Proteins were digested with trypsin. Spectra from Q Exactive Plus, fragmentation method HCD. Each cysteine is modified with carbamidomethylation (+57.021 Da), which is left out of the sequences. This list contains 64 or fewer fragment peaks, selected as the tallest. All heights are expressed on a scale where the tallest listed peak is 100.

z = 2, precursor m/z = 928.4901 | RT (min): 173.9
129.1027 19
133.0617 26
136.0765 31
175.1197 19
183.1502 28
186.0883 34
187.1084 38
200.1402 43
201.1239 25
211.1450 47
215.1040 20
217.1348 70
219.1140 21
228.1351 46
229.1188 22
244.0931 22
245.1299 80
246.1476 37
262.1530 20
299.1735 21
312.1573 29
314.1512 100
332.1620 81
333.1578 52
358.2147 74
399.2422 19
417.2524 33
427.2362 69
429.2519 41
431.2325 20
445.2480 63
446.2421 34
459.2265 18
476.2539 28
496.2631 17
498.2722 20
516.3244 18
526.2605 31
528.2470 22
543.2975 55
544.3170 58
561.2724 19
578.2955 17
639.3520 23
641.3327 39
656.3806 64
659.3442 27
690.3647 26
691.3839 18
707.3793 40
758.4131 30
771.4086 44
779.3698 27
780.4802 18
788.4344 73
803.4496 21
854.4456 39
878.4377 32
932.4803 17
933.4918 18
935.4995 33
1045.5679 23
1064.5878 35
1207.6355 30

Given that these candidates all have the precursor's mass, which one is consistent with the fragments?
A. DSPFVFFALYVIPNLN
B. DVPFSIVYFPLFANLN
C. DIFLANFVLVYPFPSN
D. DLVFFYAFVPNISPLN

DVPFSIVYFPLFANLN, candidate B. Per candidate, the matched b and y ions number 2 for A, 12 for B, 3 for C and 3 for D.

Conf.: secure, 99%
Peaks accounted for:
int. PFS-H2O	314.1512
int. PFS	332.1620
int. FPL	358.2147
y7+	788.4344
int. PLFANL	656.3806
int. PFSI	445.2480
int. PFSIV	544.3170
int. PLFAN	543.2975
int. FAN	333.1578
y2-H2O+	228.1351
y7-NH3+	771.4086
int. PLFA	429.2519
int. PFSIVY	707.3793
b6-H2O+	641.3327
a2+	187.1084
y2+	246.1476
int. LFAN	446.2421
y8+	935.4995
immonium Y	136.0765
b7+	758.4131
b3+	312.1573
b6+	659.3442
y1+	133.0617
y2-NH3+	229.1188
b5-H2O+	528.2470
int. ANL	299.1735
b2+	215.1040
y4+	431.2325
y5-NH3+	561.2724
y6+	691.3839
b4+	459.2265
y5+	578.2955